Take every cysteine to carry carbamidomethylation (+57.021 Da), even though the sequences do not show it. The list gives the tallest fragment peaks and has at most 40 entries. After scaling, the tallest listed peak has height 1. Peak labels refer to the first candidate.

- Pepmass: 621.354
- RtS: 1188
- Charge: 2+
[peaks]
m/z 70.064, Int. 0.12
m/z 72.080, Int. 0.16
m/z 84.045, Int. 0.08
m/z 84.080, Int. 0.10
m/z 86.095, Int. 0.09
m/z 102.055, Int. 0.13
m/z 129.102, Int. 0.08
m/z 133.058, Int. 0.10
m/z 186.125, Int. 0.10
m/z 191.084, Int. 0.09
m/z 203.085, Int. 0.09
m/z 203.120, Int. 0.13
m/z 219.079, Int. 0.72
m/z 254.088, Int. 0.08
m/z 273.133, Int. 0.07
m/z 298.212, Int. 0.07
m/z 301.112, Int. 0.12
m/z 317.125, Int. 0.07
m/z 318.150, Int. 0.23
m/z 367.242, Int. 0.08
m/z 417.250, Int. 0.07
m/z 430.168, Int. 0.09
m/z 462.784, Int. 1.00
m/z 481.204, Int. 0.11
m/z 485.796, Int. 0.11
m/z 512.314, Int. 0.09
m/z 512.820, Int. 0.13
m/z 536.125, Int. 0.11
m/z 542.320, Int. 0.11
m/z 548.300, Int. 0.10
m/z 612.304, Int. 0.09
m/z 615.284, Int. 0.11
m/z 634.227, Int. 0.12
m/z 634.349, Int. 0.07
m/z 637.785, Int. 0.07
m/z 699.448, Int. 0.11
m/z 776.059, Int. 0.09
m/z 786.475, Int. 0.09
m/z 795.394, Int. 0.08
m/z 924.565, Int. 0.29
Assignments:
m/z 699.45: y6
m/z 924.57: y8
m/z 462.78: y8²⁺
m/z 512.31: y9²⁺
m/z 219.08: b2
m/z 318.15: b3
m/z 191.08: a2
m/z 70.06: imm. P
m/z 72.08: imm. V
m/z 84.05: imm. Q-NH3
m/z 86.10: imm. L/I
Candidates: {"SMVPQQALVIR": "high"}
Theoretical neutral mass: 1240.6962 Da
Share of listed intensity explained: 52%
Neutral mass: 1240.693 Da
Residues whose order the peaks leave open: S1-M2, P4-Q5, Q6-R11

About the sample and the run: The sample was obtained from Equus caballus. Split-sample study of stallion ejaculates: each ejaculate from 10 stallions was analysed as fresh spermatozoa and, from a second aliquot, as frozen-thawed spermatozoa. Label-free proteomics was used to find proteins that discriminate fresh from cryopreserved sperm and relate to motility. Experimental condition: material: spermatozoa; method: reversed-phase UHPLC, positive ESI, Q-TOF, auto MS/MS, label-free. Proteolysis: trypsin. These are CID spectra.